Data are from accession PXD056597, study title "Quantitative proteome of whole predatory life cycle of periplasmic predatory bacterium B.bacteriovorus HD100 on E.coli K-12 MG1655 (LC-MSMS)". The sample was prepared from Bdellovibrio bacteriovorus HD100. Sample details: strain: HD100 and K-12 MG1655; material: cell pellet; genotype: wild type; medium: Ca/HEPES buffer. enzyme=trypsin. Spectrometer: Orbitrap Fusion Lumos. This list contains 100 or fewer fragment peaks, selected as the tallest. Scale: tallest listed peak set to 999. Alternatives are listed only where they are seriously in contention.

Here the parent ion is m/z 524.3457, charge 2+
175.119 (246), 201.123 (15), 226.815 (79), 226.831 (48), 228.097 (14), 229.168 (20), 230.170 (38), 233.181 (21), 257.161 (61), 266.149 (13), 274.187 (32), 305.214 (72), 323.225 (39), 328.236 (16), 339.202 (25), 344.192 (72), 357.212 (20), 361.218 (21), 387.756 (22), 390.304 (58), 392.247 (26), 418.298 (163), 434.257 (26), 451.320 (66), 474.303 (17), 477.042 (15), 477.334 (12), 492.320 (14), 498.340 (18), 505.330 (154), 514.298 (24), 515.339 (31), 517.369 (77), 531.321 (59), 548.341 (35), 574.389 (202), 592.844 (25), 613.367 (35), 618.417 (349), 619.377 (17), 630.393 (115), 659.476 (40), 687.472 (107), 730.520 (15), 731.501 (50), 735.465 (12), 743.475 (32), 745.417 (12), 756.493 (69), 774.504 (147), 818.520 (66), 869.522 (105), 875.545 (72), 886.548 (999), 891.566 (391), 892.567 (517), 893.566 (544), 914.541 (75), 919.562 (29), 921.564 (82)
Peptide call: [+304.2071]-IVGISVR
Match probability: 99%
PTMs: a TMTpro tag on the N-terminus
Chemical formula: C41[13C]7H87N11[15N]2O12
Calculated mass: 1046.6773 Da
Precursor mass error: -0.4 ppm
Share of listed intensity explained: 29%
Cleavages seen: 6 of 6
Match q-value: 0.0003
From protein: Transcriptional regulator, AraC family (araC, Q6MPN7)
Position in protein: 13-19
Species: Bdellovibrio bacteriovorus
Neutral mass: 1046.677 Da
Residues whose order the peaks leave open: none
Identified fragments: y1 = 175.119 | y2-NH3 = 257.161 | y2 = 274.187 | intact tag = 305.214 | y3-NH3 = 344.192 | VGIS internal = 357.212 | y3 = 361.218 | a1 = 390.304 | b1 = 418.298 | y4 = 474.303 | y5-NH3 = 514.298 | precursor-H2O++ = 515.339 | b2 = 517.369 | y5 = 531.321 | b3 = 574.389 | y6-NH3 = 613.367 | y6 = 630.393 | a4 = 659.476 | b4 = 687.472 | b5-H2O = 756.493 | b5 = 774.504